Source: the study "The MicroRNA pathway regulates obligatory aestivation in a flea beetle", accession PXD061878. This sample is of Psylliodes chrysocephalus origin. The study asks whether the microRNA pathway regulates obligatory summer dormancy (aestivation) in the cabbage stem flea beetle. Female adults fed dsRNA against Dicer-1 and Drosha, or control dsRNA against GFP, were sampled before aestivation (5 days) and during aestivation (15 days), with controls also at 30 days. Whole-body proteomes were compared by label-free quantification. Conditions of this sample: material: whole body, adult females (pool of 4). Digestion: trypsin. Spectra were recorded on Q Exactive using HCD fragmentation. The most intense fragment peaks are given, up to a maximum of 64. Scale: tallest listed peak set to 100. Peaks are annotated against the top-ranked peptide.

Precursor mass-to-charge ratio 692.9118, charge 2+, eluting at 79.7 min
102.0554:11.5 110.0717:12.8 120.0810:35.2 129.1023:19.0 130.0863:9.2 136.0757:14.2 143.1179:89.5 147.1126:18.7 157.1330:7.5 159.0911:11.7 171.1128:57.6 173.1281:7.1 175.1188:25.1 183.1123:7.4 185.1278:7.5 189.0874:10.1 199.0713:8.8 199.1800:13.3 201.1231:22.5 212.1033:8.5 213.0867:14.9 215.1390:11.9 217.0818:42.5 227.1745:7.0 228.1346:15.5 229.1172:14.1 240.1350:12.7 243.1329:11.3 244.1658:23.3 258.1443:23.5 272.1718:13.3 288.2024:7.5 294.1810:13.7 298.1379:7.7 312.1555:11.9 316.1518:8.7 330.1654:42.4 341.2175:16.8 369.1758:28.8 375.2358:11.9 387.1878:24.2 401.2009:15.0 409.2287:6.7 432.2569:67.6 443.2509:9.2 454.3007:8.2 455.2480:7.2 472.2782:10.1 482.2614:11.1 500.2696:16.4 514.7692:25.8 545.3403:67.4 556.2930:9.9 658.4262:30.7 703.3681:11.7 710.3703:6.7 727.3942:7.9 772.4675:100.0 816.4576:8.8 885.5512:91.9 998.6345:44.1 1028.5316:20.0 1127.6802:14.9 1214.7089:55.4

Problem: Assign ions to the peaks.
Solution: y1 +R (175.1188), y2 +L (288.2024), y3 +S (375.2358), y4 +G (432.2569), y5 +L (545.3403), y6 +I (658.4262), y7 +N (772.4675), y8 +L (885.5512), y9 +L (998.6345), y10 +E (1127.6802), y11 +S (1214.7089), b2 +AV (171.1128), b3 +S (258.1443), b4 +E (387.1878), b5 +L (500.2696), b7 +LN (727.3942), b3-18 (240.1350), b4-18 (369.1758), b5-18 (482.2614), b7-17 (710.3703), a2 (143.1179), a5 (472.2782), int(SL-28) (173.1281), int(SL-18) (183.1123), int(SE-28) (189.0874), int(SE-18) (199.0713), int(LL-28) (199.1800), int(SL) (201.1231), int(EL-28) (215.1390), int(SE) (217.0818), int(LL) (227.1745), int(LN) (228.1346), int(EL) (243.1329), int(VSE-18) (298.1379), int(SEL-18) (312.1555), int(VSE) (316.1518), int(SEL) (330.1654), int(LLN) (341.2175), int(SELL) (443.2509), int(LLNI) (454.3007), Imm-E (102.0554)

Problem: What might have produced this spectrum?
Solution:
1. AVSELLNILGSLR (99%)

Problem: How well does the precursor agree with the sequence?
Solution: Computed m/z 692.9116, giving +0.3 ppm error.